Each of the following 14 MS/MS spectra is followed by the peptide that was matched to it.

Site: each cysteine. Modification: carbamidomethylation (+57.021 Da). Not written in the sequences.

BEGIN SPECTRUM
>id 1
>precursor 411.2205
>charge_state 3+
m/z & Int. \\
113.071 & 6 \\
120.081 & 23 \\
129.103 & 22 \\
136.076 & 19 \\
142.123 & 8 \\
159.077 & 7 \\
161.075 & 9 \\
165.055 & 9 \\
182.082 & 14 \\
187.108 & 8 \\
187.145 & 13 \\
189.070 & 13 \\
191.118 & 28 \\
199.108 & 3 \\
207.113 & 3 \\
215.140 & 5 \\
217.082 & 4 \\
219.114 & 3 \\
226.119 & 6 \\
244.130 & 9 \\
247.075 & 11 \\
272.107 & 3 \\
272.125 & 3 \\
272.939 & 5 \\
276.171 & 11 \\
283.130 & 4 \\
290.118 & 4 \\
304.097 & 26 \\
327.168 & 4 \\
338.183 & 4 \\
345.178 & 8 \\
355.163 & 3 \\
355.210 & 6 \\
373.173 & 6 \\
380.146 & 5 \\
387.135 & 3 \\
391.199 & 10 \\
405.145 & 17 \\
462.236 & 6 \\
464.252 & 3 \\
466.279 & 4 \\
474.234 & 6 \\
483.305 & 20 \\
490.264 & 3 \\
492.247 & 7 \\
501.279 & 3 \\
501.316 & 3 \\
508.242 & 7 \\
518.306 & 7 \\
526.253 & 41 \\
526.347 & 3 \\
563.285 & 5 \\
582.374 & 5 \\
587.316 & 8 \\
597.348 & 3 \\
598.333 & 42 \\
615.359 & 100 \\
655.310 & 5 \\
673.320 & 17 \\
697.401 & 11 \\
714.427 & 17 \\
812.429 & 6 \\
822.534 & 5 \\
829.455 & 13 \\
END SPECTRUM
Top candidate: ITGMDVPTRKN
Certainty: 99%
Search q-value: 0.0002; Source protein: NADH dehydrogenase [ubiquinone] iron-sulfur protein 3, mitochondrial (nuo-2, Q86NC2); Precursor neutral mass: 1230.640 Da
Interpreted peaks: 518.306: y4; 615.359: y5 +P; 714.427: y6 +V; 829.455: y7 +D; 215.140: b2 +IT; 244.130: y2-NH3; 501.279: y4-NH3; 597.348: y5-H2O; 598.333: y5-NH3; 697.401: y6-NH3; 812.429: y7-NH3; 187.145: a2; 272.107: internal TGM-H2O; 290.118: internal TGM; 304.097: internal GMD; 355.210: internal PTR; 405.145: internal TGMD; 483.305: internal PTRK

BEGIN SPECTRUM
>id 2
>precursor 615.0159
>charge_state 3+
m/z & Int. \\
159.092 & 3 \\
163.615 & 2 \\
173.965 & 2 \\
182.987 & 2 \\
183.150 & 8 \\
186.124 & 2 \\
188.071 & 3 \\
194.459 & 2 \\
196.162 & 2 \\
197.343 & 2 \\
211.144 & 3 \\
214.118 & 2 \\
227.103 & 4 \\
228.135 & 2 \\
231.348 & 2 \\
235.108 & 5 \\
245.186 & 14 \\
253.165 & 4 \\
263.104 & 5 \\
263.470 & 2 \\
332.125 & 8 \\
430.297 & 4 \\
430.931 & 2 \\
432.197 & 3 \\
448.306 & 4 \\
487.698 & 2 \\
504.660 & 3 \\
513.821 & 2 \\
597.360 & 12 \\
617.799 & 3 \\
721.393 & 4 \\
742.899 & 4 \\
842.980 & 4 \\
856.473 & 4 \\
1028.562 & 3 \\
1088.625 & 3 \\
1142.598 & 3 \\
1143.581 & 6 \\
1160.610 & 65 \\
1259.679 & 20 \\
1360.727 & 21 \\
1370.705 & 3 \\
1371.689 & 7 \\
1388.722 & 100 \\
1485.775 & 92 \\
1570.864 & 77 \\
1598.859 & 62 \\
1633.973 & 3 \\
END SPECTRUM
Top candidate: IRVVREYEDVEPIIL
Certainty: 90%
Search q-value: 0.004; Source protein: GDP-L-fucose synthase (ger-1, G5EER4); Precursor neutral mass: 1842.026 Da
Interpreted peaks: 245.186: y2 +IL; 1160.610: b9; 1259.679: b10 +V; 1388.722: b11 +E; 1485.775: b12 +P; 1598.859: b13 +I; 856.473: b14 2+ +I; 253.165: b2-NH3; 1028.562: b8-NH3; 1142.598: b9-H2O; 1143.581: b9-NH3; 1370.705: b11-H2O; 1371.689: b11-NH3; 1360.727: a11; 1570.864: a13; 183.150: internal PI-CO; 211.144: internal PI; 227.103: internal EP

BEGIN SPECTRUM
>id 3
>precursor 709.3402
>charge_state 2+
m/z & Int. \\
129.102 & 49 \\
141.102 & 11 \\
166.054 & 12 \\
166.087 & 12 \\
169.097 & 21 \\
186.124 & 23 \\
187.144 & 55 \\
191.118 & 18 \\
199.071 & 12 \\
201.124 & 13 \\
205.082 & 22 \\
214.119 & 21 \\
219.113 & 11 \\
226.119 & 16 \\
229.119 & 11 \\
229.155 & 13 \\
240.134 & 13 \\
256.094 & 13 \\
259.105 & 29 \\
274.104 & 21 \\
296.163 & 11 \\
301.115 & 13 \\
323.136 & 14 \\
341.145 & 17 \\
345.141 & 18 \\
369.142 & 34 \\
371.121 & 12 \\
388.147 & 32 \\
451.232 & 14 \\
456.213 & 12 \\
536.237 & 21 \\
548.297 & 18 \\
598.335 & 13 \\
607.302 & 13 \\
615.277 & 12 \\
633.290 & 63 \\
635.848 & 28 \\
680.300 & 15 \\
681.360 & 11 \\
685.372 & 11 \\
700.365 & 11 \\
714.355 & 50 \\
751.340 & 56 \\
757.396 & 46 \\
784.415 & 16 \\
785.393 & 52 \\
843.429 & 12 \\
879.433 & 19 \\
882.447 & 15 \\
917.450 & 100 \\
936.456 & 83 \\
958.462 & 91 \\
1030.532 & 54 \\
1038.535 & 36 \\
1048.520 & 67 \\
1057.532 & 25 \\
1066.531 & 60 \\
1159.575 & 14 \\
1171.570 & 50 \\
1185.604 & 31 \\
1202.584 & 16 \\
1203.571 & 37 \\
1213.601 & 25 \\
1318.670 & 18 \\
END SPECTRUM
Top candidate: SGNEIGRAPPSFAD
Certainty: 99%
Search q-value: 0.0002; Source protein: F-ATPase gamma subunit (CELE_Y69A2AR.18, Q95XJ0); Precursor neutral mass: 1416.666 Da
Interpreted peaks: 205.082: y2 +AD; 536.237: y5 +PSF; 633.290: y6 +P; 917.450: y9 +GRA; 1030.532: y10 +I; 1159.575: y11 +E; 259.105: b3 +SGN; 388.147: b4 +E; 714.355: b7 +IGR; 785.393: b8 +A; 882.447: b9 +P; 1066.531: b11 +PS; 1213.601: b12 +F; 607.302: b12 2+; 615.277: y6-H2O; 371.121: b4-NH3; 1048.520: b11-H2O; 757.396: a8; 1038.535: a11; 1185.604: a12; 301.115: internal GNE

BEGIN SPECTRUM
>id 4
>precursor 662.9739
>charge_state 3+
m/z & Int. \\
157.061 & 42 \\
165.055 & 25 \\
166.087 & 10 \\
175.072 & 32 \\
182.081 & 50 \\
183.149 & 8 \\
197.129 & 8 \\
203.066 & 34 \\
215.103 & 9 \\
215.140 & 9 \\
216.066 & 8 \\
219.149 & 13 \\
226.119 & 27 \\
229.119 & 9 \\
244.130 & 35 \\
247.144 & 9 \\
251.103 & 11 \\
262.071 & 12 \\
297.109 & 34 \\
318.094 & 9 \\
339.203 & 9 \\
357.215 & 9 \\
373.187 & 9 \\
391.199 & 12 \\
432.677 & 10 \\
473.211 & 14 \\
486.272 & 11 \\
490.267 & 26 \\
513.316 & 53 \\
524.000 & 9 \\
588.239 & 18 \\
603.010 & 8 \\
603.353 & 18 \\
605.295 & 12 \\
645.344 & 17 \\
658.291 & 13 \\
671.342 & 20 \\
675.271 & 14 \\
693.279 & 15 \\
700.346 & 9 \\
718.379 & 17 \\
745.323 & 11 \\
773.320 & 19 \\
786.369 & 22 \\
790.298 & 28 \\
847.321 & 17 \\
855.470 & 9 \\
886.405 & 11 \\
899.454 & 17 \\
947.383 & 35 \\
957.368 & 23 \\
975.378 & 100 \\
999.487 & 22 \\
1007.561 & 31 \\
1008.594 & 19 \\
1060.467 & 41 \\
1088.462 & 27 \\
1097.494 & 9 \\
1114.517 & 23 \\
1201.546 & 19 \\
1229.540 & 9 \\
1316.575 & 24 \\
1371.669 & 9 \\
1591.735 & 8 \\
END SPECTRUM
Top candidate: SDDNSRN[+0.9840]GQILDKFVDY
Certainty: 95%
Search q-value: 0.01; Source protein: Innexin (inx-13, O44887); Precursor neutral mass: 1985.900 Da
Interpreted peaks: 182.081: y1 +Y; 297.109: y2 +D; 671.342: y5 +KFV; 786.369: y6 +D; 899.454: y7 +L; 203.066: b2 +SD; 318.094: b3 +D; 675.271: b6 +NSR; 790.298: b7 +N[+0.9840]; 847.321: b8 +G; 975.378: b9 +Q; 1088.462: b10 +I; 1201.546: b11 +L; 1316.575: b12 +D; 1591.735: b14 +KF; 957.368: b9-H2O; 175.072: a2; 947.383: a9; 1060.467: a10; 357.215: internal LDK; 391.199: internal DKF; 473.211: internal DNSR; 490.267: internal DKFV

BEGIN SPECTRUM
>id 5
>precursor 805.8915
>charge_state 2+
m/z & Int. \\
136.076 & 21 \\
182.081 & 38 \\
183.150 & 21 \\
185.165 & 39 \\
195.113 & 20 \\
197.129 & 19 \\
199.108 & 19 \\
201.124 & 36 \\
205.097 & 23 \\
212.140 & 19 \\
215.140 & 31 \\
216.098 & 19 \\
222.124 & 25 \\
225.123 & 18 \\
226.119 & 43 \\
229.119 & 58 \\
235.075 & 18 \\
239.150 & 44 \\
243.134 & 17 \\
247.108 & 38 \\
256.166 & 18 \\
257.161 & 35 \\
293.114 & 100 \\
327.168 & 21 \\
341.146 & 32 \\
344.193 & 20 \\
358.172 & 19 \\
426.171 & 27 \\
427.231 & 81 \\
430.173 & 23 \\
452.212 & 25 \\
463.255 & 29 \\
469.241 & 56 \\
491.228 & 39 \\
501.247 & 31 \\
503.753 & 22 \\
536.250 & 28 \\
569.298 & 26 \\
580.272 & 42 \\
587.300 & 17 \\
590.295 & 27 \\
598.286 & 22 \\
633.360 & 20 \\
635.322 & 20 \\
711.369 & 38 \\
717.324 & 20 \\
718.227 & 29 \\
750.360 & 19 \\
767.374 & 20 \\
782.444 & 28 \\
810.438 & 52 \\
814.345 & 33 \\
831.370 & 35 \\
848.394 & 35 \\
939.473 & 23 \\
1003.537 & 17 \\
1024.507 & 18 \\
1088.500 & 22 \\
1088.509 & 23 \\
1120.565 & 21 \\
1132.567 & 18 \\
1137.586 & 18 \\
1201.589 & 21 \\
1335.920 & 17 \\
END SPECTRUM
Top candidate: KQSM[+15.9949]PENKELVEY
Certainty: 99%
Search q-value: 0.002; Source protein: Proteasome activator complex subunit 3 (psme-3, Q95PZ7); Precursor neutral mass: 1609.768 Da
Interpreted peaks: 182.081: y1 +Y; 257.161: b2 +KQ; 344.193: b3 +S; 491.228: b4 +M[+15.9949]; 717.324: b6 +PE; 831.370: b7 +N; 1088.500: b9 +KE; 1201.589: b10 +L; 293.114: y2-H2O; 239.150: b2-H2O; 327.168: b3-NH3; 427.231: b4-CH4SO; 767.374: b7-CH4SO; 814.345: b7-NH3; 1024.507: b9-CH4SO; 1137.586: b10-CH4SO; 341.146: internal PEN; 469.241: internal PENK; 598.286: internal PENKE; 711.369: internal PENKEL; 136.076: Imm-Y

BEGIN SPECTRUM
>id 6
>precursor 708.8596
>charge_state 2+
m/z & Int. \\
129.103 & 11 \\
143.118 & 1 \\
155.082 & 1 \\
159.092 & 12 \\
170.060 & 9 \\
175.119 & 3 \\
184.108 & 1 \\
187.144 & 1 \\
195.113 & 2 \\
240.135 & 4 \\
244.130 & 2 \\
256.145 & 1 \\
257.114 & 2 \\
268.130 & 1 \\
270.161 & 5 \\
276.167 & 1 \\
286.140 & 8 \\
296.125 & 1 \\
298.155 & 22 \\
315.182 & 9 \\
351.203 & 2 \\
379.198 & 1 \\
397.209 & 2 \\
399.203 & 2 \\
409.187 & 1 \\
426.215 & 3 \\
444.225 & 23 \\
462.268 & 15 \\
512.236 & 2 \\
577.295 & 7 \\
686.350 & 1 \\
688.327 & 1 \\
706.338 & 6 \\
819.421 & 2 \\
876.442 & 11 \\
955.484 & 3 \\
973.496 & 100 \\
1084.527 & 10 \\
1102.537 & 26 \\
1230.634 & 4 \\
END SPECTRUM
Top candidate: WKEPGLEDSVTR
Certainty: 99%
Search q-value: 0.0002; Source protein: Complex I-B14.7 (nduf-11, Q17512); Precursor neutral mass: 1415.705 Da
Interpreted peaks: 175.119: y1 +R; 276.167: y2 +T; 462.268: y4 +SV; 577.295: y5 +D; 706.338: y6 +E; 819.421: y7 +L; 876.442: y8 +G; 973.496: y9 +P; 1102.537: y10 +E; 1230.634: y11 +K; 315.182: b2 +WK; 444.225: b3 +E; 688.327: y6-H2O; 955.484: y9-H2O; 1084.527: y10-H2O; 298.155: b2-NH3; 426.215: b3-H2O; 155.082: internal PG; 397.209: internal EPGL; 512.236: internal PGLED; 159.092: Imm-W

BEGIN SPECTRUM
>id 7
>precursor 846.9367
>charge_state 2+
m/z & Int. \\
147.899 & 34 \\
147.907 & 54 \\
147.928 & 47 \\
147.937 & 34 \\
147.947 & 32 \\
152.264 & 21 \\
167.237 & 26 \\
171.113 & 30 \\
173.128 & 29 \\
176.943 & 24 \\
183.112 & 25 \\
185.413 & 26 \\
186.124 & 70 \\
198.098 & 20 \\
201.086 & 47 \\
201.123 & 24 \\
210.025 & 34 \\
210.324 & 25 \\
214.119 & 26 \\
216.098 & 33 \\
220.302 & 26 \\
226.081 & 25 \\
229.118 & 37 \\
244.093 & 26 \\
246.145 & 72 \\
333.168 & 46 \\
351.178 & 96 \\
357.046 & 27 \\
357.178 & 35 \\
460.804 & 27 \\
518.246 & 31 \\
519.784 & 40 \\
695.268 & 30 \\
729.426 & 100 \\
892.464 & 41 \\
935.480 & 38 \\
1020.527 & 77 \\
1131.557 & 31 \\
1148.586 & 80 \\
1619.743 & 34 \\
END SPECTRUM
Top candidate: NVHGKINEGAQVAEIN
Certainty: 90%
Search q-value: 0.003; Source protein: Galectin (lec-4, Q9GNP5); Precursor neutral mass: 1691.859 Da
Interpreted peaks: 246.145: y2 +IN; 214.119: b2 +NV; 351.178: b3 +H; 892.464: b8; 1020.527: b10 +GA; 1148.586: b11 +Q; 229.118: y2-NH3; 357.178: y3-H2O; 333.168: b3-H2O; 1131.557: b11-NH3; 186.124: a2

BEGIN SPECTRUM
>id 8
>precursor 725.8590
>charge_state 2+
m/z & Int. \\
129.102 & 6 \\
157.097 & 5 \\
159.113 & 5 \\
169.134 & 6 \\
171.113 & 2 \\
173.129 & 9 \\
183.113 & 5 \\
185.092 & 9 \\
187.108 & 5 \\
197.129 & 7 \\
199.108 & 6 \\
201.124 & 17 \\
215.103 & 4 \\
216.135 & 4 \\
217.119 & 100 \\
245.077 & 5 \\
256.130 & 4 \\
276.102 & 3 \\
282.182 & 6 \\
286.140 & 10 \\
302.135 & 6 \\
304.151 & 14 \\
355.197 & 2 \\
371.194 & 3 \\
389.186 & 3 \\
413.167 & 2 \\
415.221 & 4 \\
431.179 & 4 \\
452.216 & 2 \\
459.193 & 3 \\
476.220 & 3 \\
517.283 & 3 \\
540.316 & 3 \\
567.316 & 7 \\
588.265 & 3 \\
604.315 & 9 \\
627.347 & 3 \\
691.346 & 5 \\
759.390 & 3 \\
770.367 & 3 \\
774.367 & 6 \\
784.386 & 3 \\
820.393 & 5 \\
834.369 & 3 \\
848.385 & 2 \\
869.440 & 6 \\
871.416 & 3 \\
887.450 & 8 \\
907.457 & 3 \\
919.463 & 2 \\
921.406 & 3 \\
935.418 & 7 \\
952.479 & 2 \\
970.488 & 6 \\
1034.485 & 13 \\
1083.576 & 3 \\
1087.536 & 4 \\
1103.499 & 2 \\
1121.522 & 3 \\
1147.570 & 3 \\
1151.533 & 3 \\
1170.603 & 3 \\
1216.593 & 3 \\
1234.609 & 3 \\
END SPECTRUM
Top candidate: ISVDESKQM[+15.9949]ISPT
Certainty: 90%
Precursor neutral mass: 1449.703 Da
Interpreted peaks: 217.119: y2 +PT; 304.151: y3 +S; 907.457: y8; 1151.533: y10 +DE; 201.124: b2 +IS; 415.221: b4 +VD; 759.390: b7 +ESK; 887.450: b8 +Q; 1034.485: b9 +M[+15.9949]; 1147.570: b10 +I; 1234.609: b11 +S; 199.108: y2-H2O; 286.140: y3-H2O; 1087.536: y10-CH4SO; 183.113: b2-H2O; 282.182: b3-H2O; 371.194: b7-H2O 2+; 869.440: b8-H2O; 970.488: b9-CH4SO; 1083.576: b10-CH4SO; 1170.603: b11-CH4SO; 1216.593: b11-H2O; 173.129: a2; 157.097: internal SP-CO; 159.113: internal SV-CO; 185.092: internal SP; 187.108: internal SV; 215.103: internal VD; 216.135: internal SK; 245.077: internal DE; 276.102: internal QM[+15.9949]; 302.135: internal SVD; 389.186: internal QM[+15.9949]I; 431.179: internal SVDE; 476.220: internal QM[+15.9949]IS; 517.283: internal KQM[+15.9949]I

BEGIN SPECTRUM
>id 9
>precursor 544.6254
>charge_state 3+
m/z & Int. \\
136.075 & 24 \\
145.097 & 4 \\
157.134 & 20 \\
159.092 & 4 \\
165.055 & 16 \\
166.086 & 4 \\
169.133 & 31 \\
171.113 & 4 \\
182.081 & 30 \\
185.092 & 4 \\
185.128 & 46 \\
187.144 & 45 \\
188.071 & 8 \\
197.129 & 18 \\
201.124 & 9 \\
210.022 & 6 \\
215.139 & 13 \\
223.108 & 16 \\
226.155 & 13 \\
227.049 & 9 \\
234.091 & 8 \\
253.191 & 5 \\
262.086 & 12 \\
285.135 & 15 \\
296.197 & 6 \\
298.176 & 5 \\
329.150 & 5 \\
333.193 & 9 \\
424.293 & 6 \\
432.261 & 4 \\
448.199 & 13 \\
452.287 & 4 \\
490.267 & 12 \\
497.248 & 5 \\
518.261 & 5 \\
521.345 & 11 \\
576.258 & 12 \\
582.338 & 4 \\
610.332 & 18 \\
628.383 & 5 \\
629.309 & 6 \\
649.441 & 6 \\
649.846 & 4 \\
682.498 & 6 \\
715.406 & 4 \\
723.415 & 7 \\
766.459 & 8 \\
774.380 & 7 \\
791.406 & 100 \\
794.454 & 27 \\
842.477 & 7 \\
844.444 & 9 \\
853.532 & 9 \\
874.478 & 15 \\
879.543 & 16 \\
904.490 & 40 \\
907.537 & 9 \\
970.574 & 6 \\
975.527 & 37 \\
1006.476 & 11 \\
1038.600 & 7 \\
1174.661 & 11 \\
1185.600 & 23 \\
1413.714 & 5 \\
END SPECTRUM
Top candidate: TCPVTGYPKPVVKW
Certainty: 90%
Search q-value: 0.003; Source protein: Zwei Ig domain protein zig-1 (zig-1, G5EGI7); Precursor neutral mass: 1630.854 Da
Interpreted peaks: 333.193: y2 +KW; 432.261: y3 +V; 628.383: y5 +PV; 853.532: y7 +PK; 1174.661: y10 +TGY; 262.086: b2 +TC; 234.091: a2; 136.075: Imm-Y; 159.092: Imm-W

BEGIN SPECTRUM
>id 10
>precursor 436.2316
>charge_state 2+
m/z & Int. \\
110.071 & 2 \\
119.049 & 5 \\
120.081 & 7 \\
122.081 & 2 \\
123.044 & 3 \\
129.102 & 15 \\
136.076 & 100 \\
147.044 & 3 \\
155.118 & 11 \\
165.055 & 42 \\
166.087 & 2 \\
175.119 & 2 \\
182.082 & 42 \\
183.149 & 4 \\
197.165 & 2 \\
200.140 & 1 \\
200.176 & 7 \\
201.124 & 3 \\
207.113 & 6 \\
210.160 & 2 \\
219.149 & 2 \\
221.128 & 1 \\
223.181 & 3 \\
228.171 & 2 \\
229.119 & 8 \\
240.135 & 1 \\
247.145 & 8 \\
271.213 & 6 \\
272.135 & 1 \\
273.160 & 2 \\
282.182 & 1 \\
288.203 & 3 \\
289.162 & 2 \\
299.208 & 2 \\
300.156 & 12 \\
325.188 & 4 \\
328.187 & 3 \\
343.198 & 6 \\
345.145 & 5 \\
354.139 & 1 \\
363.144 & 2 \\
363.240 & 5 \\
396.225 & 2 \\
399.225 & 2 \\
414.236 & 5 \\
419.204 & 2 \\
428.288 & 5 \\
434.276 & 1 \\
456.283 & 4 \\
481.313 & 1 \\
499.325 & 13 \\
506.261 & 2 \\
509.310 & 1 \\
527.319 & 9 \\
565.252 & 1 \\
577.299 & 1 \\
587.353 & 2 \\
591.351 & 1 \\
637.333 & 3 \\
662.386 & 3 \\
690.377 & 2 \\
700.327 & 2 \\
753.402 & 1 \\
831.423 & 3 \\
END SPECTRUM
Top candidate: KVDLAYY
Certainty: 99%
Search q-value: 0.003; Source protein: Ribosomal RNA-processing protein 7 homolog (ZC434.4, Q23314); Precursor neutral mass: 870.449 Da
Interpreted peaks: 182.082: y1 +Y; 345.145: y2 +Y; 228.171: b2 +KV; 343.198: b3 +D; 456.283: b4 +L; 527.319: b5 +A; 690.377: b6 +Y; 210.160: b2-H2O; 325.188: b3-H2O; 509.310: b5-H2O; 200.176: a2; 428.288: a4; 499.325: a5; 662.386: a6; 201.124: internal DL-CO; 229.119: internal DL; 300.156: internal DLA; 328.187: internal VDL; 399.225: internal VDLA; 136.076: Imm-Y

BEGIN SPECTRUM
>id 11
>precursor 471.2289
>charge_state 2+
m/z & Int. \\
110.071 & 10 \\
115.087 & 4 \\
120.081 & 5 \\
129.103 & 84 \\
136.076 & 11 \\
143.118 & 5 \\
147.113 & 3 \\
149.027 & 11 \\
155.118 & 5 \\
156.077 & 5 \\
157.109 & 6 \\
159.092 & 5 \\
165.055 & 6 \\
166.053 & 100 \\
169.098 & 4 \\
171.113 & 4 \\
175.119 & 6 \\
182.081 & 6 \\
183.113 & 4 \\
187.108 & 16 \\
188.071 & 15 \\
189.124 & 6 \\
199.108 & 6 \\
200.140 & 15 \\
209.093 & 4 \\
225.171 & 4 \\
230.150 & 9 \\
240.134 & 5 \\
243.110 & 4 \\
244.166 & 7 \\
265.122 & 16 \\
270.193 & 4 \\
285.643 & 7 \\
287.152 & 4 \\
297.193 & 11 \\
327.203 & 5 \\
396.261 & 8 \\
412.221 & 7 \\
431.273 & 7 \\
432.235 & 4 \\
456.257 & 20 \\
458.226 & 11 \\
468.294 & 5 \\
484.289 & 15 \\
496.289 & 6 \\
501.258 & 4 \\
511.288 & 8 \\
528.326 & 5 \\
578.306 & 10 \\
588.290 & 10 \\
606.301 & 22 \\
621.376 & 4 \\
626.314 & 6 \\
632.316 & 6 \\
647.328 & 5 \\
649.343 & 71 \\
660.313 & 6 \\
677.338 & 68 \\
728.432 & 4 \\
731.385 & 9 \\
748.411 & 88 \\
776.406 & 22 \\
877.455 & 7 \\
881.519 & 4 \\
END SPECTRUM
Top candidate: RFQSSAVM[+15.9949]
Certainty: 99%
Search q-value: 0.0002; Precursor neutral mass: 940.443 Da
Interpreted peaks: 166.053: y1 +M[+15.9949]; 265.122: y2 +V; 432.235: b3 +RFQ; 606.301: b5 +SS; 677.338: b6 +A; 776.406: b7 +V; 287.152: b2-NH3; 501.258: b4-H2O; 588.290: b5-H2O; 660.313: b6-NH3; 578.306: a5; 649.343: a6; 748.411: a7; 120.081: Imm-F

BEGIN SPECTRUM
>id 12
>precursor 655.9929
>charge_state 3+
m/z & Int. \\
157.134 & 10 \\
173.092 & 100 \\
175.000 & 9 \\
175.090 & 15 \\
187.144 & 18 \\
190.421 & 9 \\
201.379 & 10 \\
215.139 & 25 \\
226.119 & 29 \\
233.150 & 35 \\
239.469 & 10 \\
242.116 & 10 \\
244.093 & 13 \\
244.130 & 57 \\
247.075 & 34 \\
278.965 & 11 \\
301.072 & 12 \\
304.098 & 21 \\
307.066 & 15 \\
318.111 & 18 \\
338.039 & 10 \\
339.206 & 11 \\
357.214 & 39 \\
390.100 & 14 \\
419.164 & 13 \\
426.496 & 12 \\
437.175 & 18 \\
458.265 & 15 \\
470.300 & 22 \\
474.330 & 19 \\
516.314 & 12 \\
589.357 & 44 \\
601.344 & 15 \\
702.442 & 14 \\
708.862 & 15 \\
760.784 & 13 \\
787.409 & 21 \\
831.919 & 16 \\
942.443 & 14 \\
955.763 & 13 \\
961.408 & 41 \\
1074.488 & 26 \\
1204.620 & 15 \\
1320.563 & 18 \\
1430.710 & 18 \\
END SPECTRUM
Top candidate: TAMDGASKNAGEMIDKLTL
Certainty: 90%
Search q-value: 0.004; Source protein: F-ATPase gamma subunit (CELE_Y69A2AR.18, Q95XJ0); Precursor neutral mass: 1964.957 Da
Interpreted peaks: 233.150: y2 +TL; 474.330: y4 +KL; 589.357: y5 +D; 702.442: y6 +I; 1204.620: y11; 831.919: y16 2+; 173.092: b2 +TA; 419.164: b4 +MD; 215.139: y2-H2O; 244.093: internal DGA; 304.098: internal MDG; 318.111: internal AMD; 357.214: internal IDK; 458.265: internal DKLT; 470.300: internal IDKL

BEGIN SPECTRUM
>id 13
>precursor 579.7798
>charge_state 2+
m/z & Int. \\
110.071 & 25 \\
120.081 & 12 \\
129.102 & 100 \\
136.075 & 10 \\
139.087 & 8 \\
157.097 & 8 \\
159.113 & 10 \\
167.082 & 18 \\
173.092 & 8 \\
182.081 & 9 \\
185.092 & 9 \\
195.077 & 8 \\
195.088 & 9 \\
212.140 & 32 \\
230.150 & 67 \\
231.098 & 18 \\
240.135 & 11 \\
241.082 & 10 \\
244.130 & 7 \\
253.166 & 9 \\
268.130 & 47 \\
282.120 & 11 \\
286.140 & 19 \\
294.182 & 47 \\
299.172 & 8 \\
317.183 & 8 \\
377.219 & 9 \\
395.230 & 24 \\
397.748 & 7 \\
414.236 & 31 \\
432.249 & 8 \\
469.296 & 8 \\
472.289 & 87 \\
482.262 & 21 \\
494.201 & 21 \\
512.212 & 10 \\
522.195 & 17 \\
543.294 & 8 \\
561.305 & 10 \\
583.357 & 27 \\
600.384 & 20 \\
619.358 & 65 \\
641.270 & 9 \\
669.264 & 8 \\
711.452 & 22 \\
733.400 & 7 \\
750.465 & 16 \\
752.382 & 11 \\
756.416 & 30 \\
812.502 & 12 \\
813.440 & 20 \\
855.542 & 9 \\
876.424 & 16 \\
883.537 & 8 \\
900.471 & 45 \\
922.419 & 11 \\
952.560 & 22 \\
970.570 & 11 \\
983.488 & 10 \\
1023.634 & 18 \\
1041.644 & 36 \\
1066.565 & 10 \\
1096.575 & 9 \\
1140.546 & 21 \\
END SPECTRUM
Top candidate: EESGHFPRVT
Certainty: 99%
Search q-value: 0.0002; Precursor neutral mass: 1157.545 Da
Interpreted peaks: 472.289: y4; 619.358: y5 +F; 756.416: y6 +H; 813.440: y7 +G; 900.471: y8 +S; 241.082: b2-H2O; 522.195: b5-H2O; 669.264: b6-H2O; 922.419: b8-H2O; 231.098: a2; 282.120: internal SGH; 110.071: Imm-H; 120.081: Imm-F

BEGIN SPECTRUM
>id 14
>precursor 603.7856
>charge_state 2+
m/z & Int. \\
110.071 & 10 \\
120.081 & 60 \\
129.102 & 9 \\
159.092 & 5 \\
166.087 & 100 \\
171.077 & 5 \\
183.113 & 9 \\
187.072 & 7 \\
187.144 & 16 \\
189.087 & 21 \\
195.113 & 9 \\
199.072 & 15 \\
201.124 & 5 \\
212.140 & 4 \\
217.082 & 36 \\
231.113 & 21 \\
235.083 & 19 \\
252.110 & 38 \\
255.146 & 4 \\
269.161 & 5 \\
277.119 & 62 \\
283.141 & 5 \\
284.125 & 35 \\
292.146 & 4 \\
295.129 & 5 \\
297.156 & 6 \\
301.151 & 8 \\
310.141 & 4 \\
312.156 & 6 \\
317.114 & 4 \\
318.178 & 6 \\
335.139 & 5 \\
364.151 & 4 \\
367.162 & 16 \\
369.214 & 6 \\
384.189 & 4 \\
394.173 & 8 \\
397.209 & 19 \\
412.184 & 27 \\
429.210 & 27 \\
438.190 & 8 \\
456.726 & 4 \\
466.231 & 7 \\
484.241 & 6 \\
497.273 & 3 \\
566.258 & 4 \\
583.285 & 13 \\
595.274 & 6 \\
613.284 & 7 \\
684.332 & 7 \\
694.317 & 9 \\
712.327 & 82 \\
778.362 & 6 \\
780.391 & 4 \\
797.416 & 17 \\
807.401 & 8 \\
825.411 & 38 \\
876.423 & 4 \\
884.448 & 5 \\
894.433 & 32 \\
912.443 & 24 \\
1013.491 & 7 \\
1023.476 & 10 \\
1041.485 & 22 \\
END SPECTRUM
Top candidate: KGDQPGELSEF
Certainty: 99%
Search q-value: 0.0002; Source protein: Complex I-B14.7 (nduf-11, Q17512); Precursor neutral mass: 1205.557 Da
Interpreted peaks: 166.087: y1 +F; 295.129: y2 +E; 778.362: y7; 301.151: b3 +KGD; 429.210: b4 +Q; 583.285: b6 +PG; 292.146: b6 2+; 712.327: b7 +E; 825.411: b8 +L; 912.443: b9 +S; 456.726: b9 2+; 1041.485: b10 +E; 277.119: y2-H2O; 364.151: y3-H2O; 283.141: b3-H2O; 284.125: b3-NH3; 412.184: b4-NH3; 566.258: b6-NH3; 694.317: b7-H2O; 807.401: b8-H2O; 894.433: b9-H2O; 1023.476: b10-H2O; 684.332: a7; 797.416: a8; 884.448: a9; 1013.491: a10; 595.274: parent-NH3 2+; 183.113: internal LS-H2O; 187.072: internal GE; 189.087: internal SE-CO; 199.072: internal SE-H2O; 201.124: internal LS; 217.082: internal SE; 397.209: internal PGEL; 484.241: internal PGELS; 613.284: internal PGELSE; 120.081: Imm-F

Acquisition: Sample organism: Caenorhabditis elegans. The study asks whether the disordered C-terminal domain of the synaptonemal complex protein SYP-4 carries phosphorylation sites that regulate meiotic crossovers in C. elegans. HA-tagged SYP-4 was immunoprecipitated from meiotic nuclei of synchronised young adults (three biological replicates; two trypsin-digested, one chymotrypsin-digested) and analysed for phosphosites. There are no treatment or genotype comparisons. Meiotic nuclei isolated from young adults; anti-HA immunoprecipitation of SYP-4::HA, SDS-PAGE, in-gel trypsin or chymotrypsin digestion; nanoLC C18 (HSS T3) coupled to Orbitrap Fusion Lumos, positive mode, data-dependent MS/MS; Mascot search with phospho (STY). The peptides result from digestion with chymotrypsin.